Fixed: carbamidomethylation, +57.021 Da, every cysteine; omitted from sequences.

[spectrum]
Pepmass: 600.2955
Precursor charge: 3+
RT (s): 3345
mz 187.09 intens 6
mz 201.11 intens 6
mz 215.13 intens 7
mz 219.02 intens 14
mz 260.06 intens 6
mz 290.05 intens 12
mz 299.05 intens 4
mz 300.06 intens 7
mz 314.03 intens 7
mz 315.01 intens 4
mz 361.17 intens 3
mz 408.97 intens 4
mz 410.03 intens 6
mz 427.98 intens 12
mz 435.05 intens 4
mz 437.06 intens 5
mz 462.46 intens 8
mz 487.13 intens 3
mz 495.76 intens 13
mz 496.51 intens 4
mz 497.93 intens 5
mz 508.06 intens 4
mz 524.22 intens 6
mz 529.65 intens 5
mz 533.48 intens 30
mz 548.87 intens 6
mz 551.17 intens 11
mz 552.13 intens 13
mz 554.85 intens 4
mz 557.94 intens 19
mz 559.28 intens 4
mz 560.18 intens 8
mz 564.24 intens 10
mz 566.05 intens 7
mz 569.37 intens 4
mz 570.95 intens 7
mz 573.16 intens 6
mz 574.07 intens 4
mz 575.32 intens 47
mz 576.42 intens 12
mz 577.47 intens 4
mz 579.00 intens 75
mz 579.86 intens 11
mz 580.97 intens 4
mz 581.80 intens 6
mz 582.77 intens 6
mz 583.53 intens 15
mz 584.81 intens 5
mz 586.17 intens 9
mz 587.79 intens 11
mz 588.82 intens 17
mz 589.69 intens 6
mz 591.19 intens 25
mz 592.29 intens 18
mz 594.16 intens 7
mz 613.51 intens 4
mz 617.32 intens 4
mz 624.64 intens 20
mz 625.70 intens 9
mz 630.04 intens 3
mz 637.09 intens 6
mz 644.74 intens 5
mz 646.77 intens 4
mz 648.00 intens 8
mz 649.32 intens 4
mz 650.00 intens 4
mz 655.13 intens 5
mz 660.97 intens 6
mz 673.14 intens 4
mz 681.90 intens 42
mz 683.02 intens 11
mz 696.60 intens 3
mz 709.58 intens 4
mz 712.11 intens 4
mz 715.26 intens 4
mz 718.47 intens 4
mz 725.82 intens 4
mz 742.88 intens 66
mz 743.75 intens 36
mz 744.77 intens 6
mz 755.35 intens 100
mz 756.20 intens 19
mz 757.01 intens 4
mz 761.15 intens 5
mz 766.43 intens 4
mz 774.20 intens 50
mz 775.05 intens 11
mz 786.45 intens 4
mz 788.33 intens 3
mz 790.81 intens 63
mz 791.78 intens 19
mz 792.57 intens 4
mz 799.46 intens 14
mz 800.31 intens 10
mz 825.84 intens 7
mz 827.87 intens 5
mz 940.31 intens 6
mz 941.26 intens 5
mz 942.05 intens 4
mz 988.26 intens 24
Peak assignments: 219.02 (b2); 290.05 (b3); 437.06 (b4); 462.46 (y7^2); 551.17 (b5); 575.32 (y9^2); 624.64 (y10^2); 681.90 (y11^2); 755.35 (y12^2); 790.81 (y13^2)
Suggested sequence: M[+15.9949]AAFNVPEDIVHHFR, 98%
PTMs: oxidation on M1 | Monoisotopic mass: 1797.8621 Da | Precursor mass error: +1.4 ppm | Share of listed intensity explained: 27% | Backbone bonds with an ion: 6 of 14 | Neutral mass: 1797.865 Da | Peptide ends: one end was not made by the enzyme | Order not fixed by the main ion series: M1-A2, P7-E8, D9-R15

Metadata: Proteins were proteolysed with trypsin. Fragmentation mode: CID. Fragment tolerance: 0.5 m/z.